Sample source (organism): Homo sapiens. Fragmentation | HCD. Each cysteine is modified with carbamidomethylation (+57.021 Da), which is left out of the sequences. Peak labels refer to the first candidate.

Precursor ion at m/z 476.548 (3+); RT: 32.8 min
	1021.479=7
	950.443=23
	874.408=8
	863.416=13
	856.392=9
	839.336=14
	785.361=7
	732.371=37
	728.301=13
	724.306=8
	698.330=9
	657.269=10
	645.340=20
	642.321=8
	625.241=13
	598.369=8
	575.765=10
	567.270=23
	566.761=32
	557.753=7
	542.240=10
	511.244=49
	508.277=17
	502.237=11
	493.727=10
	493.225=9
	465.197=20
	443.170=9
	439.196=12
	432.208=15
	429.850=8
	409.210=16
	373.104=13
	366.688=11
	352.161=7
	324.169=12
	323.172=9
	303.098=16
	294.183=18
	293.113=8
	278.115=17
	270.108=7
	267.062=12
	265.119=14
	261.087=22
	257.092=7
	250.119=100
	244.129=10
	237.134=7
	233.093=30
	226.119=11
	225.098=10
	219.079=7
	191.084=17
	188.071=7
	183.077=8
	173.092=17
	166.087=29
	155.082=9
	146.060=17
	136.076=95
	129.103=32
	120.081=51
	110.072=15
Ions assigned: 250.119 (a2), 136.076 (imm. Y), 120.081 (imm. F), 511.244 (y9++), 732.371 (y6), 566.761 (y10-H2O++), 166.087 (y1), 950.443 (y8), 261.087 (b2-NH3), 645.340 (y5), 294.183 (y2), 508.277 (y4), 191.084 (int. SM-CO), 278.115 (b2), 409.210 (y3), 432.208 (y7++), 110.072 (imm. H), 265.119 (int. YE-CO), 863.416 (y7), 324.169 (int. SHV), 439.196 (int. SHVD), 366.688 (y6++), 502.237 (y9-H2O++), 575.765 (y10++), 225.098 (int. SH), 244.129 (int. DK), 323.172 (y5++), 443.170 (int. SMSH), 293.113 (int. YE), 219.079 (int. SM), 1021.479 (y9), 352.161 (int. HVD), 237.134 (int. HV)
Best candidate: NYEASMSHVDKF 99%
Share of listed intensity explained: 66%; Protein's organism: Homo sapiens